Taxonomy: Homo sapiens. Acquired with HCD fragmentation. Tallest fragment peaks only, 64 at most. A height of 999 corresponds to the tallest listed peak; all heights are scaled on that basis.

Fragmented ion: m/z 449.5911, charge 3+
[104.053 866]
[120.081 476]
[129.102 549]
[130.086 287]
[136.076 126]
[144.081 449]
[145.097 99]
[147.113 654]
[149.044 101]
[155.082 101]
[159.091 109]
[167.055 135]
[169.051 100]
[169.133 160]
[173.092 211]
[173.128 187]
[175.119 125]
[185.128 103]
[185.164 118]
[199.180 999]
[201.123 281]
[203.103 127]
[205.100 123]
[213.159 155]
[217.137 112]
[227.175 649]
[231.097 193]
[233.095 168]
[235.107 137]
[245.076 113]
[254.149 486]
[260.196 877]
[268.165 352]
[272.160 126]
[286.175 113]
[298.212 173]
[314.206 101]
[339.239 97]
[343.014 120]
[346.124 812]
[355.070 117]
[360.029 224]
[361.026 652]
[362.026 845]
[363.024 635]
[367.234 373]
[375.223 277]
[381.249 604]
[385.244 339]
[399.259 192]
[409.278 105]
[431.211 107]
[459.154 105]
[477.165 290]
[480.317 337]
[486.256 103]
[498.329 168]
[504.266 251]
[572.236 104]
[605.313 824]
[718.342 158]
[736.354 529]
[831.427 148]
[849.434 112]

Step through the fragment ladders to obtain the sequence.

Converting the precursor at m/z 449.5911 (3+) to neutral mass gives 1345.751 Da.

y ladder from the C-terminus, baseline water + proton = 19.018:
y1 147.113: +128.095 = K
y2 260.196: +113.083 = L/I
y3 375.223: +115.027 = D
y4 504.266: +129.043 = E
y5 605.313: +101.047 = T
y6 736.354: +131.041 = M
y7 849.434: +113.080 = L/I
From: last y ion; to: whole peptide (MH+); difference: 497.32 = an open gap

From a start of one proton (1.007), the b ions read from the N-terminal end:
b2 227.175: +226.168 = a gap consistent with L/I + L/I
b3 298.212: +71.037 = A
b4 399.259: +101.047 = T
b5 498.329: +99.070 = V

Sequence with mass gaps: [226.168 Da]ATVLMTEDLK. Mass does not tell L from I, so L stands for either.

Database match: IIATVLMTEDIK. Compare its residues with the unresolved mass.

226.168 = II (calculated 226.168)
The peptide's calculated mass is 1345.753 Da.

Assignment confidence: very strong
Fragment annotation: 104.053 = immonium M | 129.102 = y1-H2O | 130.086 = y1-NH3 | 145.097 = internal AT-CO | 147.113 = y1 | 155.082 = internal AT-H2O | 173.092 = internal AT | 173.128 = internal TV-CO | 185.128 = internal IA | 185.164 = internal VL-CO | 199.180 = a2 | 201.123 = internal TV | 203.103 = internal TE-CO | 205.100 = internal MT-CO | 213.159 = internal VL | 227.175 = b2 | 231.097 = internal TE | 233.095 = internal MT | 245.076 = internal ED | 254.149 = internal ATV-H2O | 260.196 = y2 | 268.165 = internal IAT-H2O | 272.160 = internal ATV | 286.175 = internal IAT | 298.212 = b3 | 314.206 = internal TVL | 346.124 = internal TED | 375.223 = y3 | 381.249 = b4-H2O | 385.244 = internal IATV | 399.259 = b4 | 477.165 = internal MTED | 480.317 = b5-H2O | 486.256 = y4-H2O | 498.329 = b5 | 504.266 = y4 | 605.313 = y5 | 718.342 = y6-H2O | 736.354 = y6 | 831.427 = y7-H2O | 849.434 = y7